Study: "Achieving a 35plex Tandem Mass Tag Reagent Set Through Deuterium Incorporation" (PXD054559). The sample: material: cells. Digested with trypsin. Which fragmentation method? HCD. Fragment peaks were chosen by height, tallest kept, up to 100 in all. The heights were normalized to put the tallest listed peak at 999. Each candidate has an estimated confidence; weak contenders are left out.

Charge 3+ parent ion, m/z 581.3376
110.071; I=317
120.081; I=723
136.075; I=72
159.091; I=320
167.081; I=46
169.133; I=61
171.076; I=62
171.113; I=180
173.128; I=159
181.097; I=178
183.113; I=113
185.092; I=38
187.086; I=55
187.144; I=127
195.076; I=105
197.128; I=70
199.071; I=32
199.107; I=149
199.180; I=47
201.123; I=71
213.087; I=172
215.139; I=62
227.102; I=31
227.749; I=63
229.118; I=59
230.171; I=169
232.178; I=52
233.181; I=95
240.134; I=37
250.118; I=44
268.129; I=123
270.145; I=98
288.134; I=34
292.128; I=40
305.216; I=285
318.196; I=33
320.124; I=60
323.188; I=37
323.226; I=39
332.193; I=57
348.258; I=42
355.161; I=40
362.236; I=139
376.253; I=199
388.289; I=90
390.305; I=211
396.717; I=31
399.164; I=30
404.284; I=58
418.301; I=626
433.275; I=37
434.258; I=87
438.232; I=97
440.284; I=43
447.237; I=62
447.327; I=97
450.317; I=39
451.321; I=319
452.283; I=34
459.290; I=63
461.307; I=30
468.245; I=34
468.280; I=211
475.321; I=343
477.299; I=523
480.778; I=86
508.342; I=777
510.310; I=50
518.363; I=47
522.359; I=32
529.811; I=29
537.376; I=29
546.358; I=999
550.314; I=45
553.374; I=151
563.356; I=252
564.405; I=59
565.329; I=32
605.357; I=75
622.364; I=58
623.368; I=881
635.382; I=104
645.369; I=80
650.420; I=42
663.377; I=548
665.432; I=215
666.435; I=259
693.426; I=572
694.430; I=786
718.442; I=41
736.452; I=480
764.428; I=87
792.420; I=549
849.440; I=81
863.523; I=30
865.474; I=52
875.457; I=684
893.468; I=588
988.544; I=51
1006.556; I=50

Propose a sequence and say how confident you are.
[+304.2071]-ATWETILDGK[+304.2071] (confidence 99%)

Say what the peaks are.
159.091 -> imm W, 305.216 -> cleaved tag, 348.258 -> a1, 376.253 -> b1, 451.321 -> y1, 459.290 -> b2-H2O, 477.299 -> b2, 508.342 -> y2, 605.357 -> y3-H2O, 623.368 -> y3, 635.382 -> a3, 645.369 -> b3-H2O, 663.377 -> b3, 718.442 -> y4-H2O, 736.452 -> y4, 764.428 -> a4, 792.420 -> b4, 865.474 -> a5, 875.457 -> b5-H2O, 893.468 -> b5, 988.544 -> b6-H2O, 1006.556 -> b6

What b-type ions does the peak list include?
b1, b2, b3, b4, b5 and b6.

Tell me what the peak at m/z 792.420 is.
m/z 792.420, ion b4, the first 4 residues (ATWE), charge 1+.

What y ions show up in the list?
y1, y2, y3 and y4.

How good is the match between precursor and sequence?
Calculated m/z: 581.3375; error: +0.1 ppm.